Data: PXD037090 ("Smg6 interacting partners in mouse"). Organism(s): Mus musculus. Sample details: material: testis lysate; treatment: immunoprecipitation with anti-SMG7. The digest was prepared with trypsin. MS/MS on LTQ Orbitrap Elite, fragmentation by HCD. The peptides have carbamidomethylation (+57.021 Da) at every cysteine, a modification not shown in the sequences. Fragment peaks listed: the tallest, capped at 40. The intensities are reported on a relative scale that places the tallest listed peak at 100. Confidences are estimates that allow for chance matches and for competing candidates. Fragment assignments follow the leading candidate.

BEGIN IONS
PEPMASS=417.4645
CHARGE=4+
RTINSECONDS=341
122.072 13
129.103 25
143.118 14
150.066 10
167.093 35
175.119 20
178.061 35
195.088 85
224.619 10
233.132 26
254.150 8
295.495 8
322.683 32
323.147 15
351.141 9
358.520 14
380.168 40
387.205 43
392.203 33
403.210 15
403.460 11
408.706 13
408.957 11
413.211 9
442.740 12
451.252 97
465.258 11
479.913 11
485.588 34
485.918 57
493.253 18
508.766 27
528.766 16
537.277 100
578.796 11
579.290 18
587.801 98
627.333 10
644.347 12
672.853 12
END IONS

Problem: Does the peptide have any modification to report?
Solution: No, none.

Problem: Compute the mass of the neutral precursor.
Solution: The neutral mass is 1665.829 Da, from (m/z − 1.00728) × 4.

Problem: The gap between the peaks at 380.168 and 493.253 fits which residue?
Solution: The step is 113.085; leucine or isoleucine (L/I) has residue mass 113.084 and matches it.

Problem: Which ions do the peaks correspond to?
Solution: 537.277 [y9²⁺], 587.801 [y10²⁺], 451.252 [y7²⁺], 195.088 [b2], 387.205 [y6²⁺], 380.168 [b4], 167.093 [a2], 392.203 [y10³⁺], 322.683 [y5²⁺], 508.766 [y8²⁺], 175.119 [y1], 493.253 [b5], 579.290 [y10-NH3²⁺], 528.766 [y9-NH3²⁺], 323.147 [b3], 403.210 [y14⁴⁺], 358.520 [y9³⁺], 442.740 [y7-NH3²⁺], 672.853 [y12²⁺], 578.796 [y10-H2O²⁺], 403.460 [y14⁴⁺ iso1], 465.258 [a5], 627.333 [y5-NH3], 413.211 [prec-NH3⁴⁺]

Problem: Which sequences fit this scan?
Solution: GHQGITGDKEGQQRR (99%)